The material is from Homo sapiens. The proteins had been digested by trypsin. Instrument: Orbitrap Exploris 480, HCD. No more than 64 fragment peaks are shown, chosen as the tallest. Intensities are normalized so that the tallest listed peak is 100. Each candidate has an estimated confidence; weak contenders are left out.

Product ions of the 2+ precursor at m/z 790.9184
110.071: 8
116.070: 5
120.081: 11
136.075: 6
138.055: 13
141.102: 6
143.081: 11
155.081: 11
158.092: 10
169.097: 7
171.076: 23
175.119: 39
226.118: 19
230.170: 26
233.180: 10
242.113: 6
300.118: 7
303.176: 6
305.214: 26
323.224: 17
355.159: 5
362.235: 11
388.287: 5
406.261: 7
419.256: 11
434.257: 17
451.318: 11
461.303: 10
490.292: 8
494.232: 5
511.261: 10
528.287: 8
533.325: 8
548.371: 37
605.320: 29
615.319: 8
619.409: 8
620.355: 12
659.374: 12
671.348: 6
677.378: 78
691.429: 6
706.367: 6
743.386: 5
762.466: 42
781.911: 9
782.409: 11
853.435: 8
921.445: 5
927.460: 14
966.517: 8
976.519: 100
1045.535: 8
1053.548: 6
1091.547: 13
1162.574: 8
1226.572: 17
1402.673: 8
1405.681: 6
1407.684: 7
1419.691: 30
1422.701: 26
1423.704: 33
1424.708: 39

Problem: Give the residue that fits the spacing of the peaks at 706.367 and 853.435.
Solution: Gap of 147.068 observed, consistent with residue mass 147.068 for phenylalanine (F).

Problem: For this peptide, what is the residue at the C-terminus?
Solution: R (arginine).

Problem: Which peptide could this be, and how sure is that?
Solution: (tmtpro)-NAN(deam)TFISPQQR, probability 0.99

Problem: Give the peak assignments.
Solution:
120.081 → F immonium
158.092 → y1-NH3
175.119 → y1
303.176 → y2
305.214 → cleaved tag
419.256 → b1
490.292 → b2
511.261 → y4-NH3
528.287 → y4
605.320 → b3
615.319 → y5
706.367 → b4
781.911 → precursor-H2O(2+)
782.409 → precursor-NH3(2+)
853.435 → b5
966.517 → b6
976.519 → y8
1053.548 → b7
1091.547 → y9
1162.574 → y10

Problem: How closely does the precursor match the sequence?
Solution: By calculation the m/z is 790.9212, which means an error of -3.6 ppm.

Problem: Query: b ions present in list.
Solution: b1, b2, b3, b4, b5, b6 and b7.

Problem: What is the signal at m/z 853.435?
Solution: m/z 853.435 corresponds to b5, i.e. the first 5 residues (NANTF), charge 1+.